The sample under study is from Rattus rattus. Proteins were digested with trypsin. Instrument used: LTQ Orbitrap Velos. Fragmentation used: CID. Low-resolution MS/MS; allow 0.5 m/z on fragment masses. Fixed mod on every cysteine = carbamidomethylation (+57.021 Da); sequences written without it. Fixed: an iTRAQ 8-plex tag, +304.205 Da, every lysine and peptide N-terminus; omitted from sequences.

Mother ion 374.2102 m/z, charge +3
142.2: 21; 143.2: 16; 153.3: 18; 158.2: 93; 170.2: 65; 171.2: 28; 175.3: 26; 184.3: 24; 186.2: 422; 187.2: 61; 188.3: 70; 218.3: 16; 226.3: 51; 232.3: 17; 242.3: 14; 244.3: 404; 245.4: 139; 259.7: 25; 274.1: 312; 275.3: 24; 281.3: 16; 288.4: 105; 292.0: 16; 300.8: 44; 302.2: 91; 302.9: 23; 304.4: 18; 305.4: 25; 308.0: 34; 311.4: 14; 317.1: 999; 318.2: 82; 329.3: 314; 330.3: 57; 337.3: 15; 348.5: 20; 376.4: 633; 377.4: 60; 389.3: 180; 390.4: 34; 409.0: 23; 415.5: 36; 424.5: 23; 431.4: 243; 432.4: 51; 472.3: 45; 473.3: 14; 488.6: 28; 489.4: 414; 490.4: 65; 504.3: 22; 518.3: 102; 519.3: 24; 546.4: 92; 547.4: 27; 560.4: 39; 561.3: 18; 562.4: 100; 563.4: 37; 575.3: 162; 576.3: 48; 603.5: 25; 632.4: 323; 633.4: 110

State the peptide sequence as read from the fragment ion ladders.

Precursor m/z 374.2102 at 3+ works out to 1119.609 Da neutral mass.

The y-ion series, read from the C-terminus, with a start of 19.018 (water plus a proton):
y1 175.3: +156.3 = R
y2 274.1: +98.8 = V
y3 389.3: +115.2 = D
y4 518.3: +129.0 = E
y5 575.3: +57.0 = G
y6 632.4: +57.1 = G
Gap between the last y ion and the whole peptide (MH+): 488.2 = a gap, perhaps A + L/I, or P + S, after taking off the terminal +304.21

The b series is read from the N-terminus and starts from a proton (1.007):
b1 376.4: +375.4 = A with the terminal +304.21
b2 489.4: +113.0 = L/I
b3 546.4: +57.0 = G
b4 603.5: +57.1 = G

Match: ALGGEDVR, calculated mass 1119.619 Da. The ladders do not distinguish L from I.

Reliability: very likely, 90%
Identified fragments:
| m/z | ion |
|---|---|
| 317.1 | y6++ |
| 376.4 | b1+ |
| 489.4 | b2+ |
| 632.4 | y6+ |
| 274.1 | y2+ |
| 389.3 | y3+ |
| 575.3 | y5+ |
| 633.4 | y6+ M+1 |
| 288.4 | y5++ |
| 518.3 | y4+ |
| 158.2 | y1-NH3+ |
| 546.4 | b3+ |
| 302.2 | b4++ |
| 490.4 | b2+ M+1 |
| 377.4 | b1+ M+1 |
| 576.3 | y5+ M+1 |
| 390.4 | y3+ M+1 |
| 547.4 | b3+ M+1 |
| 175.3 | y1+ |
| 259.7 | y4++ |
| 603.5 | b4+ |
| 519.3 | y4+ M+1 |